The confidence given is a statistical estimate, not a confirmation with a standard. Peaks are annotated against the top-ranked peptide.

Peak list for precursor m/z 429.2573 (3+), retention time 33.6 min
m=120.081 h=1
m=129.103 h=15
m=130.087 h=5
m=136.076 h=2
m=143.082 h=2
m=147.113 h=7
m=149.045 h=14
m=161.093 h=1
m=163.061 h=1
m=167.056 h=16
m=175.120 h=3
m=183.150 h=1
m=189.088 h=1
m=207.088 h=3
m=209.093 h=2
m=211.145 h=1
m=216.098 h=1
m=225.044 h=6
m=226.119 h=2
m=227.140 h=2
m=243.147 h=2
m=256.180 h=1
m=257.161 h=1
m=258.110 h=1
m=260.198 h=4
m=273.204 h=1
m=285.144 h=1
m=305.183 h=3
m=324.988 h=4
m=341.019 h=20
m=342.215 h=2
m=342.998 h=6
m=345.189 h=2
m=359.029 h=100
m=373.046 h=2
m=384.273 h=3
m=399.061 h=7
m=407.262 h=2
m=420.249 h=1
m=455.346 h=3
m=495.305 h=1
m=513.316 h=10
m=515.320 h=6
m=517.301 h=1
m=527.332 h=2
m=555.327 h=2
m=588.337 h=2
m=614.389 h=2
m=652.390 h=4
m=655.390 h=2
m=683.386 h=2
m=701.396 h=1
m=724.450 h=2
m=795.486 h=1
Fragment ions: 129.103: y1-H2O, 130.087: y1-NH3, 147.113: y1, 256.180: b2, 260.198: y2, 384.273: b3, 517.301: y5, 588.337: y6
Peptide candidates:
#1 RVKVSQAAADLK (good)
Modifications: none | Precursor error: -1.0 ppm | Cleavages seen: 6 of 11 | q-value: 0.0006 | From protein: Guanine nucleotide-binding protein G(I)/G(S)/G(O) subunit gamma-5 (GNG5, P63218) | Residues: 25-36 | Species: Homo sapiens | Residues whose order the peaks leave open: R1-V2, V4-Q6, A8-D10

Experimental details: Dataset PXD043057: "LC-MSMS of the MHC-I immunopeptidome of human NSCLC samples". The biological material was derived from Homo sapiens. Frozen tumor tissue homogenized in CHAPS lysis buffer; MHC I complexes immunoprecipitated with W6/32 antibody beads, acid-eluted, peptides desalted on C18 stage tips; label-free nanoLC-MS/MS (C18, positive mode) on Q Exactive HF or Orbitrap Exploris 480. Sample details: material: lung tumor tissue; clinical group: non-small cell lung carcinoma; extract: MHC class I immunoprecipitation (W6/32), eluted peptides. Enzyme: none (no digestion step).